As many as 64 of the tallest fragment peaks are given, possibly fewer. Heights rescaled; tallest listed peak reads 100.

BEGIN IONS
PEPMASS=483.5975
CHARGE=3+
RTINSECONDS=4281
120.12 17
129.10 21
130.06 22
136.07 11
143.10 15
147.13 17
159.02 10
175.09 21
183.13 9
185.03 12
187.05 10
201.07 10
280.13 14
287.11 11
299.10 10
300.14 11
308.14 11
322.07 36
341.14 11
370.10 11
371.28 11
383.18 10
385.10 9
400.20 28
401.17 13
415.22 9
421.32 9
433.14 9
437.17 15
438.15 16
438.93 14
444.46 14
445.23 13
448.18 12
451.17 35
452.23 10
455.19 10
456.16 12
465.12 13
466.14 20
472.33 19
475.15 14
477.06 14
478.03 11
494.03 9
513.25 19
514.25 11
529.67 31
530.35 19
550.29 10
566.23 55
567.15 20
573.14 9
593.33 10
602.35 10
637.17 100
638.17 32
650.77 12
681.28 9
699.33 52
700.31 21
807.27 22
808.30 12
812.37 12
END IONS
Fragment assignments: y1 +R (175.09); y2 +F (322.07); y3 +E (451.17); y4 +D (566.23); y5 +A (637.17); y7 +GL (807.27); b3 +KAS (287.11); b4 +I (400.20); b5 +L (513.25); b7 +EG (699.33); b8 +L (812.37); b4-NH3 (383.18); b7-H2O (681.28); y3-H2O or b9-H2O²⁺ (433.14); F immonium (120.12); y3 13C (452.23); y4 13C (567.15); y5 13C (638.17); b7 13C (700.31); y7 13C (808.30)
Putative peptide: KASILEGLADEFR [0.99]
Elemental formula: C64H105N17O21
Error: +2.5 ppm
Share of listed intensity explained: 48%
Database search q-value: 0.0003
Observed mass: 1447.771 Da
Order not shown by the fragments: K1-S3

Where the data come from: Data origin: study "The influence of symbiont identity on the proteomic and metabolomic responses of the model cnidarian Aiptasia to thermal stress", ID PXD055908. The sample originates from Exaiptasia diaphana. Sample details: material: host tissue fraction (symbionts removed). Cleaved with trypsin. The instrument in this experiment was Orbitrap Fusion Lumos; ions were fragmented by HCD. Fragment tolerance: 0.5 m/z.